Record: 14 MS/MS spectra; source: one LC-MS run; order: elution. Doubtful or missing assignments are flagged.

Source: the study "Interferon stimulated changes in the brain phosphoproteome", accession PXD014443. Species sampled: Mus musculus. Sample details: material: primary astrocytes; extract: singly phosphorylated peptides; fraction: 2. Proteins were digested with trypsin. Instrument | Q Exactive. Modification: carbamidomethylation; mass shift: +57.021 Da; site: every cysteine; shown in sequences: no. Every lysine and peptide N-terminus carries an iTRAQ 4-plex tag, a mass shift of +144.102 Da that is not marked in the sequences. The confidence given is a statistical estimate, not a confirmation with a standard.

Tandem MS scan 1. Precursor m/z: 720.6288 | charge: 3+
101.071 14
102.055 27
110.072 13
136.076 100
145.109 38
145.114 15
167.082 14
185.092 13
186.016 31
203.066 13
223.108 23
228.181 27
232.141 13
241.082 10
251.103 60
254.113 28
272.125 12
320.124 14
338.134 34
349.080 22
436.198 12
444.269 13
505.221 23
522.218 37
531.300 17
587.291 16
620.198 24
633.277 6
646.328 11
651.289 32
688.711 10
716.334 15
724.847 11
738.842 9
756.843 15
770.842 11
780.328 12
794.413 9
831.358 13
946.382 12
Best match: SM(+15.99)GSQEDDSGNKPSSYS(+79.97)
Probability: 70%
Also possible: SM(+15.99)GSQEDDSGNKPSS(+79.97)YS (20%); SM(+15.99)GSQEDDSGNKPS(+79.97)SYS (10%)
Same sequence; the site is what is uncertain.
Protein: COP9 signalosome complex subunit 3 (Cops3, O88543)
Peak labels (first sequence):
immonium Q	101.07
immonium E	102.06
immonium Y	136.08
tag ion	145.11
int(PS-H2O)	167.08
int(PS)	185.09
y1	186.02
int(DS)	203.07
b1	232.14
y2-H3PO4	251.10
int(PSS-H2O)	254.11
int(PSS)	272.13
y3-H3PO4	338.13
y2	349.08
b3	436.20
int(GNK)	444.27
b4-H2O	505.22
y5-H3PO4	522.22
int(SGNK)	531.30
b5-CH4SO	587.29
y5	620.20
b5-H2O	633.28
b5	651.29
b6-CH4SO	716.33
b12++	770.84
b6	780.33
y6-H3PO4	794.41
b7-CH4SO	831.36
b8-CH4SO	946.38

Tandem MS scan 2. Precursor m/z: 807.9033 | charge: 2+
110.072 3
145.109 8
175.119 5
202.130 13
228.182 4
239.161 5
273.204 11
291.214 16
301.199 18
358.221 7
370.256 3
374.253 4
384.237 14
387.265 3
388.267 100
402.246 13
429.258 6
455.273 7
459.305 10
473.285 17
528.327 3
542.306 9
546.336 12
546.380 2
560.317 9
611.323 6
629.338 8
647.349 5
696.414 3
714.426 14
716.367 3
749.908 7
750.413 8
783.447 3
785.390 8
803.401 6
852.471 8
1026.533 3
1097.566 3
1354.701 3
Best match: GVTASSSS(+79.97)PASAPK
Probability: 90%
Also possible: GVTASSS(+79.97)SPASAPK (5%)
Same sequence; the site is what is uncertain.
Share of listed intensity explained: 80%
Bond coverage: 11 of 13
Protein: Neural cell adhesion molecule 1 (Ncam1, P13595)
Peak labels (first sequence):
tag ion	145.11
b1	202.13
a2	273.20
y1	291.21
b2	301.20
y2-H2O	370.26
a3	374.25
b3-H2O	384.24
y2	388.27
b3	402.25
b4-H2O	455.27
y3	459.31
b4	473.29
y4-H2O	528.33
b5-H2O	542.31
y4	546.34
b5	560.32
b6-H2O	629.34
b6	647.35
y6-H2O	696.41
y6	714.43
b7-H2O	716.37
y7-H3PO4	783.45
b8-H3PO4	803.40

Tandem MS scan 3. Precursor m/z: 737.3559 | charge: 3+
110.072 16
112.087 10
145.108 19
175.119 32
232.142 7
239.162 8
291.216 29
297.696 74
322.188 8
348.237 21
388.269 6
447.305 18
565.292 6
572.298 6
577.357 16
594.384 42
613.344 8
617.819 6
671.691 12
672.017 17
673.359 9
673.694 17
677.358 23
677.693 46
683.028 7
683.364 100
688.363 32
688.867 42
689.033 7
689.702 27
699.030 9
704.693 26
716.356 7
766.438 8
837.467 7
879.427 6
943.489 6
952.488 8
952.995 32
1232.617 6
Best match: SLERPS(+79.97)SSASM(+15.99)AGDFRK
Probability: 30%
Also possible: SLERPSS(+79.97)SASM(+15.99)AGDFRK (25%); SLERPSSS(+79.97)ASM(+15.99)AGDFRK (20%); SLERPSSSAS(+79.97)M(+15.99)AGDFRK (15%)
Same sequence; the site is what is uncertain.
Protein: Sorbin and SH3 domain-containing protein 2 (Sorbs2, Q3UTJ2)
Peak labels (first sequence):
immonium R-NH3	112.09
tag ion	145.11
b1	232.14
y1	291.22
y3++	297.70
y3-NH3	577.36
y3	594.38
b4-NH3	613.34
prec-H3PO4+++	704.69
y5	766.44
y6	837.47

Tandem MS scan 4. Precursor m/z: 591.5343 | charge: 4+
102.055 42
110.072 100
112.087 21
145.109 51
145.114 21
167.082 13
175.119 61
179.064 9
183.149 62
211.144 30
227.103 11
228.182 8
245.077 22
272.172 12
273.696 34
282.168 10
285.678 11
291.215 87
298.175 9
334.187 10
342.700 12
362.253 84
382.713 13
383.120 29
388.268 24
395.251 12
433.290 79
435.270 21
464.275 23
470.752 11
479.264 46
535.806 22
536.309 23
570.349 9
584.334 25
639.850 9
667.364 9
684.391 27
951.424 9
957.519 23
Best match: HLS(+79.97)STSDDEPLSSVNHAAK
Probability: 40%
Also possible: HLSS(+79.97)TSDDEPLSSVNHAAK (25%); HLSSTS(+79.97)DDEPLSSVNHAAK (20%); HLSST(+79.97)SDDEPLSSVNHAAK (15%)
Same sequence; the site is what is uncertain.
Protein: Cap-specific mRNA (nucleoside-2'-O-)-methyltransferase 1 (Cmtr1, Q9DBC3)
Peak labels (first sequence):
immonium E	102.06
immonium H	110.07
tag ion	145.11
int(PL-CO)	183.15
int(PL)	211.14
int(EP)	227.10
int(DE)	245.08
b1	282.17
y4++	285.68
y1	291.22
int(PLS)	298.18
y5-NH3++	334.19
y5++	342.70
y2	362.25
b2	395.25
y3	433.29
b3-H3PO4	464.28
y8-NH3++	470.75
y8++	479.26
y9++	535.81
y9++ isotope	536.31
y4	570.35
y10++	584.33
y11-H2O++	639.85
y5-NH3	667.36
y5	684.39
y8	957.52

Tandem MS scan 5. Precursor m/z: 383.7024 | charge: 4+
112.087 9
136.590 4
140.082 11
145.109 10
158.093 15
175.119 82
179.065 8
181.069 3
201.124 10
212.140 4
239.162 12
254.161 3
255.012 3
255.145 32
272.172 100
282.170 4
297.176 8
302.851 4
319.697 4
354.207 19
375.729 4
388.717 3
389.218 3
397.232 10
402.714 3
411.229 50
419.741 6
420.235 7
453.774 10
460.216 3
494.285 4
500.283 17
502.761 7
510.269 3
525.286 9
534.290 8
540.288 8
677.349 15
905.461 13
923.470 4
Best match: HLSRS(+79.97)NIDIPR
Probability: 90%
Also possible: HLS(+79.97)RSNIDIPR (5%)
Same sequence; the site is what is uncertain.
Share of listed intensity explained: 70%
Bond coverage: 6 of 10
Protein: Membrane-associated phosphatidylinositol transfer protein 2 (Pitpnm2, Q6ZPQ6)
Peak labels (first sequence):
immonium R-NH3	112.09
y2++	136.59
tag ion	145.11
y1-NH3	158.09
y1	175.12
int(LS)	201.12
y2-H2O	254.16
y2-NH3	255.15
y2	272.17
b1	282.17
b4++	319.70
b5-H3PO4++	354.21
b6-H3PO4++	411.23
b6++	460.22
y4	500.28
b8-H3PO4++	525.29

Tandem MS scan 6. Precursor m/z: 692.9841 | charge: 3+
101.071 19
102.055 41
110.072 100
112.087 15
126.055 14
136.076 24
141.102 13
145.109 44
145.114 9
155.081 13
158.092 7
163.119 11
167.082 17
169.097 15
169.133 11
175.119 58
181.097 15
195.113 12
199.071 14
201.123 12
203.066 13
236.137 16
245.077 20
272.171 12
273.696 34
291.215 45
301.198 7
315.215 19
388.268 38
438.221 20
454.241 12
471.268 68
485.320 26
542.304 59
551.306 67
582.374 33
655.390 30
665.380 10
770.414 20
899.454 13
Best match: HSS(+79.97)LPTESDEDIAPAQR
Probability: 40%
Also possible: HS(+79.97)SLPTESDEDIAPAQR (25%); HSSLPTES(+79.97)DEDIAPAQR (25%); HSSLPT(+79.97)ESDEDIAPAQR (10%)
Same sequence; the site is what is uncertain.
Protein: AP-3 complex subunit delta-1 (Ap3d1, O54774)
Peak labels (first sequence):
immonium Q	101.07
immonium E	102.06
immonium H	110.07
immonium R-NH3	112.09
int(AP-CO)	141.10
tag ion	145.11
y1-NH3	158.09
int(AP)	169.10
y1	175.12
int(SD)	203.07
y4++	236.14
int(DE)	245.08
b3-H3PO4	438.22
y4-NH3	454.24
y4	471.27
y5	542.30
b4-H3PO4	551.31
y6	655.39
y7	770.41
y8	899.45

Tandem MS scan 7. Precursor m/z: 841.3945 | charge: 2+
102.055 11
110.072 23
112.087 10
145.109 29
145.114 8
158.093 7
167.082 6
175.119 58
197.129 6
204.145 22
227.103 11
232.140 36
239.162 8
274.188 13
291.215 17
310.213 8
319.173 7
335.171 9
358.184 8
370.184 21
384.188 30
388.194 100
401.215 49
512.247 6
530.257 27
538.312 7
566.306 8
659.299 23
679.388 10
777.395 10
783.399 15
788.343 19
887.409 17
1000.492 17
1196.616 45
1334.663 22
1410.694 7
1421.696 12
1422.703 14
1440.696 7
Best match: SSS(+79.97)PVLVEEEPER
Probability: 99%
Also possible: n/a
Share of listed intensity explained: 71%
Bond coverage: 10 of 12
Protein: Phosphatase and actin regulator 4 (Phactr4, Q501J7)
Peak labels:
immonium E	102.06
immonium R-NH3	112.09
tag ion	145.11
y1-NH3	158.09
y1	175.12
int(PV)	197.13
a1	204.15
int(EP)	227.10
b1	232.14
int(PVL)	310.21
b2	319.17
y3-NH3	384.19
b3-H3PO4	388.19
y3	401.22
y4-H2O	512.25
y4	530.26
y5	659.30
y6	788.34
y7	887.41
y8	1000.49
y10	1196.62

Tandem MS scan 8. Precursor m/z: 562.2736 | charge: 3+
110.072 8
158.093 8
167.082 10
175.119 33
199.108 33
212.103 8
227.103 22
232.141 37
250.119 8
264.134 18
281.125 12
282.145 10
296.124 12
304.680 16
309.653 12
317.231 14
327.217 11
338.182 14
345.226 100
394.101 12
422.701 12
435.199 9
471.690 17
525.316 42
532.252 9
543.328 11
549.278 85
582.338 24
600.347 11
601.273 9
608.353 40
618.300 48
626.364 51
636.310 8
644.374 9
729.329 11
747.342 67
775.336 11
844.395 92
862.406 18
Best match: SLPTTVPES(+79.97)PNYR
Probability: 99%
Also possible: n/a
Share of listed intensity explained: 77%
Bond coverage: 8 of 12
Protein: La-related protein 1 (Larp1, Q6ZQ58)
Peak labels:
y1-NH3	158.09
y1	175.12
int(PT)	199.11
int(PN)	212.10
int(PE)	227.10
b1	232.14
y5-H3PO4++	309.65
a2	317.23
b2-H2O	327.22
y2	338.18
b2	345.23
int(PES(+79.97))	394.10
y7-H3PO4++	422.70
y3-NH3	435.20
y7++	471.69
b4-H2O	525.32
y4-NH3	532.25
b4	543.33
y4	549.28
y5-H3PO4	618.30
b5-H2O	626.36
b5	644.37
y6-H3PO4	747.34
y7-H3PO4	844.40

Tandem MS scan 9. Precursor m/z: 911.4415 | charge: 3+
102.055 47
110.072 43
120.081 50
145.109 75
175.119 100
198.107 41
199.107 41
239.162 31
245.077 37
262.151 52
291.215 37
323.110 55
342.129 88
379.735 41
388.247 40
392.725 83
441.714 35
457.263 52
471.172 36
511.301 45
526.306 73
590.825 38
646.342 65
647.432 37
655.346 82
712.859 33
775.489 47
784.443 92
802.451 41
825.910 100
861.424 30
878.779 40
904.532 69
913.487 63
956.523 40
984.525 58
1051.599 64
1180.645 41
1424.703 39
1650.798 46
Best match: RSS(+79.97)LVDEAPEDEEFEQKISR
Probability: 55%
Also possible: RS(+79.97)SLVDEAPEDEEFEQKISR (45%)
Same sequence; the site is what is uncertain.
Protein: Pericentriolar material 1 protein (Pcm1, Q9R0L6)
Peak labels (first sequence):
immonium E	102.06
immonium F	120.08
tag ion	145.11
y1	175.12
int(DE)	245.08
y2	262.15
int(PED)	342.13
y5-NH3++	379.74
b6-H3PO4++	392.73
b6++	441.71
b3-H3PO4	457.26
int(PEDE)	471.17
y7++	526.31
y8++	590.83
y9-H2O++	646.34
y4	647.43
y9++	655.35
y10++	712.86
y5	775.49
b6-H3PO4	784.44
y12++	825.91
y13++	861.42
prec-H3PO4+++	878.78
y6	904.53
b7-H3PO4	913.49
b8-H3PO4	984.53
y7	1051.60
y8	1180.65
y10	1424.70
y12	1650.80

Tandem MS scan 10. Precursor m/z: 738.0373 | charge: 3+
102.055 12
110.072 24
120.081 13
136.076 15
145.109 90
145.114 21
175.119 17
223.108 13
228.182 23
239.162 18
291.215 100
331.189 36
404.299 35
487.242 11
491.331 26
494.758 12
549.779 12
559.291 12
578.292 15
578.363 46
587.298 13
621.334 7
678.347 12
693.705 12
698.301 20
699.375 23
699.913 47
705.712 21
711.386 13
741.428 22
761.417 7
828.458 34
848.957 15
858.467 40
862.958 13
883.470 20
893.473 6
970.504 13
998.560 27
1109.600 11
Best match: WSS(+79.97)NDKQGLSYSSLK
Probability: 75%
Also possible: WS(+79.97)SNDKQGLSYSSLK (25%)
Same sequence; the site is what is uncertain.
Protein: Interleukin-1 receptor accessory protein (Il1rap, Q61730)
Peak labels (first sequence):
immonium Y	136.08
tag ion	145.11
y1	291.22
b1	331.19
y2	404.30
b3-H3PO4	487.24
y3	491.33
b6-H3PO4++	494.76
y4	578.36
b8-H3PO4++	587.30
y10++	699.91
y5	741.43
y6	828.46
y13-H3PO4++	848.96
y8	998.56
y9-NH3	1109.60

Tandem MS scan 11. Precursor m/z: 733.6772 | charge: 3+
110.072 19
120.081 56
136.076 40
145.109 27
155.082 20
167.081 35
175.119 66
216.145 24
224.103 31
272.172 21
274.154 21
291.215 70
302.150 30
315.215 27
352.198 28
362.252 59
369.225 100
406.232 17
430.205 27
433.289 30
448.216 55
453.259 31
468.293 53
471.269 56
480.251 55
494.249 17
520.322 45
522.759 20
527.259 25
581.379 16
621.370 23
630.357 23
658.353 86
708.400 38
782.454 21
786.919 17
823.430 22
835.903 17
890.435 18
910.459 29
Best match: ESSPLYS(+79.97)PGFSDSTSAAK
Probability: 99%
Also possible: n/a
Share of listed intensity explained: 53%
Bond coverage: 11 of 17
Protein: Microtubule-associated protein 1B (Map1b, P14873)
Peak labels:
immonium F	120.08
immonium Y	136.08
tag ion	145.11
int(PG)	155.08
b1	274.15
y1	291.22
int(PGF)	302.15
y2	362.25
b3-H2O	430.21
y3	433.29
b3	448.22
y4	520.32
b4-H2O	527.26
y5	621.37
a5	630.36
b5	658.35
y6	708.40
y7	823.43
b7-H3PO4	890.44
y8	910.46

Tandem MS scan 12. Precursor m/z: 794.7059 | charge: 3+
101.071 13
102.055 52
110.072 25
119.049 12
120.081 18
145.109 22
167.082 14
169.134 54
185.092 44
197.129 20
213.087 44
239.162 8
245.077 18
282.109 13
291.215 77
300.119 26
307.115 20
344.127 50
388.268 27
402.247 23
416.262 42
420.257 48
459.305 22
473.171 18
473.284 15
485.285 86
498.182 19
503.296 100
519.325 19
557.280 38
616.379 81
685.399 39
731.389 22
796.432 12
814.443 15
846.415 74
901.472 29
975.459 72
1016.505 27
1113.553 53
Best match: ASLSPMDEPVPDSES(+79.97)PVEK
Probability: 98%
Also possible: n/a
Share of listed intensity explained: 88%
Bond coverage: 9 of 18
Protein: Microtubule-associated protein 1B (Map1b, P14873)
Peak labels:
immonium E	102.06
tag ion	145.11
int(SP-H2O)	167.08
int(PV-CO)	169.13
int(SP)	185.09
int(PV)	197.13
int(PD)	213.09
int(DE)	245.08
int(PDS-H2O)	282.11
y1	291.22
int(PDS)	300.12
int(PMD)	344.13
a3	388.27
y2-H2O	402.25
b3	416.26
y2	420.26
int(PMDE)	473.17
b4-H2O	485.29
b4	503.30
y3	519.33
y9-H3PO4++	557.28
y4	616.38
y5-H3PO4	685.40
b6	731.39
y6-H3PO4	814.44
b7	846.42
y7-H3PO4	901.47
b8	975.46
y8-H3PO4	1016.51
y9-H3PO4	1113.55

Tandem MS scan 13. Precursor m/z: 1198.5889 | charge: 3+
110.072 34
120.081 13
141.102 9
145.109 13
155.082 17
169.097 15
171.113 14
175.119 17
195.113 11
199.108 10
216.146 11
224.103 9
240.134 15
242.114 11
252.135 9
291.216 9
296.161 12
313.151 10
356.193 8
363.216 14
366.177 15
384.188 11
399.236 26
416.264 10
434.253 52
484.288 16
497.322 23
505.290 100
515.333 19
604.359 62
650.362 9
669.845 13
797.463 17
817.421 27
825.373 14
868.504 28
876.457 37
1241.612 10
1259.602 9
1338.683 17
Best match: AFAAVPTVHPPENSATQPPTPGPAAS(+79.97)PEQLSFR
Probability: 90%
Also possible: n/a
Share of listed intensity explained: 68%
Bond coverage: 9 of 32
Protein: Protein scribble homolog (Scrib, Q80U72)
Peak labels:
immonium H	110.07
immonium F	120.08
int(PA-CO)	141.10
tag ion	145.11
int(PG)	155.08
int(PA)	169.10
int(AV)	171.11
y1	175.12
int(PP)	195.11
int(PT)	199.11
b1	216.15
int(PAA)	240.13
int(PGP)	252.14
int(PPT)	296.16
b2	363.22
b3	434.25
b4	505.29
b5	604.36
y5	650.36
y13-H3PO4++	669.85
b15++	817.42
y7	876.46
y13-H3PO4	1338.68

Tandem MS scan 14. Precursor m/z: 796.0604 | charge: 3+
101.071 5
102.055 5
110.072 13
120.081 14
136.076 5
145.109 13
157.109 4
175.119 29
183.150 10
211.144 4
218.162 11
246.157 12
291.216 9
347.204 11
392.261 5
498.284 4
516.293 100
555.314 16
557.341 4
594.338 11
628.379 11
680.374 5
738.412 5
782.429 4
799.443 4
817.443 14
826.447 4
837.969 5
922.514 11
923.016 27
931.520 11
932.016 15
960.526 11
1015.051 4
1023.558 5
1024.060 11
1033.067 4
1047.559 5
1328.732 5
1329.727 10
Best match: TTPLAS(+79.97)PSLSPGRSLT(+79.97)PPFR
Probability: 40%
Also possible: TTPLASPSLS(+79.97)PGRSLT(+79.97)PPFR (30%); TTPLASPS(+79.97)LSPGRSLT(+79.97)PPFR (5%); TTPLAS(+79.97)PSLSPGRS(+79.97)LTPPFR (5%)
Same sequence; the site is what is uncertain.
Protein: Protein ELYS (Ahctf1, Q8CJF7)
Peak labels (first sequence):
immonium F	120.08
tag ion	145.11
y1-H2O	157.11
y1	175.12
int(PL-CO)	183.15
int(PL)	211.14
a1	218.16
b1	246.16
b2	347.20
y4-H2O	498.28
y4	516.29
y10-H3PO4++	555.31
b4	557.34
b5	628.38
y7-H3PO4	799.44